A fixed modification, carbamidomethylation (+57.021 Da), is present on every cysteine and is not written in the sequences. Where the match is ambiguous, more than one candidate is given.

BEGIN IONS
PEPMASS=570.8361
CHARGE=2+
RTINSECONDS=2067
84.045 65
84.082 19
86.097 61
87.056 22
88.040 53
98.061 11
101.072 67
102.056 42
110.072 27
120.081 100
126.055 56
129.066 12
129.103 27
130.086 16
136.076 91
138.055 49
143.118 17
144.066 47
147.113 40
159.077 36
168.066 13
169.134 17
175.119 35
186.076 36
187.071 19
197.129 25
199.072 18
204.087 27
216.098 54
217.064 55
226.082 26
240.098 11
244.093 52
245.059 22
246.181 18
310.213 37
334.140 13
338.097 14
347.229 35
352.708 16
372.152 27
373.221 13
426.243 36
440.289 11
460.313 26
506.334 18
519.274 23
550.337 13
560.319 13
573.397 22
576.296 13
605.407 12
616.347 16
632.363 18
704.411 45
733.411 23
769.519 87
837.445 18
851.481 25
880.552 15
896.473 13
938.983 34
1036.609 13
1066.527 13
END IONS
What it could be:
1) NEQPVLLTVK (prob. 0.99)
PTMs: none
Calculated monoisotopic mass: 1139.6550 Da
Mass error: +2.3 ppm
Backbone bonds with an ion: 7 of 9
Order not shown by the fragments: N1-E2, P4-V5
Labelled peaks:
ion	m/z
immonium E-H2O	84.045
immonium K-NH3	84.082
immonium L/I	86.097
a1	87.056
immonium Q	101.072
immonium E	102.056
y1-H2O	129.103
y1-NH3	130.086
y1	147.113
a2	216.098
b2-H2O	226.082
b2	244.093
y2	246.181
int PVL	310.213
y3	347.229
b3	372.152
y8-H2O 2+	440.289
y4	460.313
y5	573.397
y7	769.519
y8-NH3	880.552

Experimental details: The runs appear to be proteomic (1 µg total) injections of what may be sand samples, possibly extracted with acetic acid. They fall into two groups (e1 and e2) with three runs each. The peptides come from proteins digested with trypsin. Note that fragmentation was by HCD.